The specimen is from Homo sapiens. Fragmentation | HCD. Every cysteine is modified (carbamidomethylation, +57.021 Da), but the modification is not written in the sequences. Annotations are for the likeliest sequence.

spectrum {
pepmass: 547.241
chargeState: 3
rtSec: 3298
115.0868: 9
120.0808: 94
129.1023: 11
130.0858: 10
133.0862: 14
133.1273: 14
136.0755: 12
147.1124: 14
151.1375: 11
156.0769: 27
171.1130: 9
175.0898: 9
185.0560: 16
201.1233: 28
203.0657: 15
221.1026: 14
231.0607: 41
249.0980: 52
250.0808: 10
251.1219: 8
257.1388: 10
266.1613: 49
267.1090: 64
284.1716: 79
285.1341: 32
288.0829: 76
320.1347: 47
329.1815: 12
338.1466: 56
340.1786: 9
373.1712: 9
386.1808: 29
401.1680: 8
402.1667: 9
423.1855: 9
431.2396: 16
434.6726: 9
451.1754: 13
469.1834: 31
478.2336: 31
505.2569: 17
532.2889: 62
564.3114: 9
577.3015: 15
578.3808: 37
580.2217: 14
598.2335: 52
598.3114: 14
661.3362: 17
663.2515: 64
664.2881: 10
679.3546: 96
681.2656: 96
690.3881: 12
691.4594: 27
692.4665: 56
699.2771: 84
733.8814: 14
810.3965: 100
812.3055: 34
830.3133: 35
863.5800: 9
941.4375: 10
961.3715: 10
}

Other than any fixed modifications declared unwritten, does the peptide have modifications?
No modification to report.

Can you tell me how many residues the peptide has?
It has 13 residues.

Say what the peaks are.
120.0808 immonium F; 129.1023 y1-H2O+; 130.0858 y1-NH3+; 147.1124 y1+; 249.0980 b2-H2O+; 257.1388 int FH-CO; 266.1613 y2-H2O+; 267.1090 b2+; 284.1716 y2+; 285.1341 int FH; 320.1347 b3-H2O+; 338.1466 b3+; 340.1786 y5++; 386.1808 int TFH; 431.2396 y3+; 451.1754 b4-H2O+; 469.1834 b4+; 532.2889 y4+; 580.2217 b5-H2O+; 598.2335 b5+; 661.3362 y5-H2O+; 679.3546 y5+; 681.2656 b6-H2O+; 699.2771 b6+; 810.3965 y6+; 812.3055 b7-H2O+; 830.3133 b7+; 941.4375 y7+; 961.3715 b8+

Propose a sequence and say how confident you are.
EHAMETMMFTFHK
How sure: confident, 99%

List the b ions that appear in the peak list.
b2, b3, b4, b5, b6, b7 and b8.

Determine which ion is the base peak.
The signal at m/z 810.3965 is annotated y6+: the last 6 residues (MFTFHK), charge 1+.